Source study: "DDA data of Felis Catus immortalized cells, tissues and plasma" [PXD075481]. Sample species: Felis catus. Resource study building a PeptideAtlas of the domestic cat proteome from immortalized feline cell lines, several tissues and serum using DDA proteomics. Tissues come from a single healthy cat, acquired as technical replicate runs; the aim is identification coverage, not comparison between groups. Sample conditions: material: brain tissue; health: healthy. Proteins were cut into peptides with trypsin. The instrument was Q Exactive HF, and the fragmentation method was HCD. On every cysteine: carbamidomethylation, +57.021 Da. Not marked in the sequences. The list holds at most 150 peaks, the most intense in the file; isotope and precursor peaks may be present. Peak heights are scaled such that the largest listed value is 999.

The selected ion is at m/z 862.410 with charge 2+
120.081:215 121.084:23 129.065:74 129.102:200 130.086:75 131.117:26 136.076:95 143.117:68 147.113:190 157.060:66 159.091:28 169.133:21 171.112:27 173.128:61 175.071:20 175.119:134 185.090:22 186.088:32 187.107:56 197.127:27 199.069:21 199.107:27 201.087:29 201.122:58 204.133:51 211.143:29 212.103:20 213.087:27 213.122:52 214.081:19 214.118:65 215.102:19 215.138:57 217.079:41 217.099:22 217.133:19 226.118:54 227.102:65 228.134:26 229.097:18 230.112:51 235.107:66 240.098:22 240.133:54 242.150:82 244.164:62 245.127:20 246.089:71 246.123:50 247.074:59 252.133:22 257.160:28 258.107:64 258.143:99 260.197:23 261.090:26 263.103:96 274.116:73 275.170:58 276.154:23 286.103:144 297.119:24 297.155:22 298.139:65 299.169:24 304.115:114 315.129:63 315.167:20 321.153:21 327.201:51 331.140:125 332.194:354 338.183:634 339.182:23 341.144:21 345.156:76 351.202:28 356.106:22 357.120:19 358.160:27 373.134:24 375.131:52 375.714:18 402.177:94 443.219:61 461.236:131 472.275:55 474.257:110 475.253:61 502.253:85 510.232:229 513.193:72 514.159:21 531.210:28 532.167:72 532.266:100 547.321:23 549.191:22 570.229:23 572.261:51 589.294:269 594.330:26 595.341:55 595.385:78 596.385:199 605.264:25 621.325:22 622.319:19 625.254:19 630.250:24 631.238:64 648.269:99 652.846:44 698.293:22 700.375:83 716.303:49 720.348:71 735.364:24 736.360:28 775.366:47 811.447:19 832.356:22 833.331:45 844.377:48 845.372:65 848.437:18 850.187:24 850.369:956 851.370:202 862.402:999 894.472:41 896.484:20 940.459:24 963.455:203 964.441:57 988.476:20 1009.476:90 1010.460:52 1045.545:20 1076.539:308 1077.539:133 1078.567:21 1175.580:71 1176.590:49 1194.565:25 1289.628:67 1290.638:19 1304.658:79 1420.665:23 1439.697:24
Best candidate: SSEMNVLIPQDGDYR
Conf.: 0.99
Modifications: none; Molecular formula: C72H114N20O27S; Monoisotopic mass: 1722.7883 Da; Matched intensity: 42%; Cleavages seen: 9 of 14; Source protein: Adenylyl cyclase-associated protein (CAP2, A0ABI7YY55)
Fragment matches:
136.08  Y immonium
157.06  b2-H2O
175.07  b2
175.12  y1
286.10  b3-H2O
304.12  b3
321.15  y2-NH3
327.20  int. NVL
338.18  y2
341.14  int. PQD
357.12  int. EMN-H2O
375.13  int. EMN
510.23  y4
513.19  int. PQDGD
532.17  b5-NH3
625.25  y5
630.25  b6-H2O
631.24  b6-NH3
648.27  b6
775.37  y13^2
832.36  y7-H2O
850.37  y7
851.37  y7 13C
862.40  precursor^2
963.46  y8
1076.54  y9
1077.54  y9 13C